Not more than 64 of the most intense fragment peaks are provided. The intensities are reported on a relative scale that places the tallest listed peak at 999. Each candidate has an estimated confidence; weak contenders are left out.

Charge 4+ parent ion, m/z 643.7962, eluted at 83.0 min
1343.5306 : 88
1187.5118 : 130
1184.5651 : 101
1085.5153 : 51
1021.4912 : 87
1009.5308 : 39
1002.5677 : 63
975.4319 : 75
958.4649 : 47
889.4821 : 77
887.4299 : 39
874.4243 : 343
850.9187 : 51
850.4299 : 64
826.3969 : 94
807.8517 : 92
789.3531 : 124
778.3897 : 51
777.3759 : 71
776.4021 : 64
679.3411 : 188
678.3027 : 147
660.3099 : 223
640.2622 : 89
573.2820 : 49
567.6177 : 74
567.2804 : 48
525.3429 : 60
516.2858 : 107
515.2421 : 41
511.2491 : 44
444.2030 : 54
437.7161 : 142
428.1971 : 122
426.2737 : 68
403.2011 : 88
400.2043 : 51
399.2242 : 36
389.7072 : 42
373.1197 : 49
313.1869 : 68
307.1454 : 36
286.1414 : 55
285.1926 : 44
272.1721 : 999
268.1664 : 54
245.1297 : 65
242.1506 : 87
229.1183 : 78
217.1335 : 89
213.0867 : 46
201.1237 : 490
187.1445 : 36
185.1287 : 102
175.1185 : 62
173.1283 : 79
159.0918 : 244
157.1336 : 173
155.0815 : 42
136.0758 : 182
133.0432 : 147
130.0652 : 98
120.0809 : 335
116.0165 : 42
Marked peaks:
- immonium C(cam), 133.0432
- a2, 157.1336
- immonium W, 159.0918
- y1, 175.1185
- b2, 185.1287
- b3, 242.1506
- int(PGL), 268.1664
- y2, 272.1721
- a4, 285.1926
- b4, 313.1869
- int(C(cam)PD), 373.1197
- int(ALVD), 399.2242
- b5, 426.2737
- int(PGLC(cam)), 428.1971
- b6, 525.3429
- y4, 573.2820
- y5, 660.3099
- y6, 789.3531
- y13^2, 807.8517
- b9, 887.4299
- b10, 958.4649
- y7, 975.4319
- y9, 1187.5118
Ranking:
* ALGALVDSC(cam)APGLC(cam)PDWESWDPR: 99%
Elemental formula: C112H166N30O36S2; Precursor mass error: +1.3 ppm; Intensity explained: 43%; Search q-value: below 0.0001; Taxon: Mus musculus; Precursor neutral mass: 2571.156 Da; Order not shown by the fragments: A1-L2, D7-C9, P11-C14, P15-D16, W20-D21
Probably mixed in: DIPFSAIYFPVYAHC(cam)K (3+), giving b2 229.1183, y2 307.1454, y3 444.2030, y4 515.2421, y5 678.3027, y6 777.3759, y7 874.4243, y8 1021.4912

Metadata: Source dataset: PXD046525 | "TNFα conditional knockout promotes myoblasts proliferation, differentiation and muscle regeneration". Organism(s): Mus musculus. Sample details: material: primary myoblasts; genotype: floxed control (Tnf flox); time: 2 days differentiation; extract: nuclear protein fraction. Proteolytic enzyme: trypsin. Data were collected with HCD fragmentation on Orbitrap Exploris 480.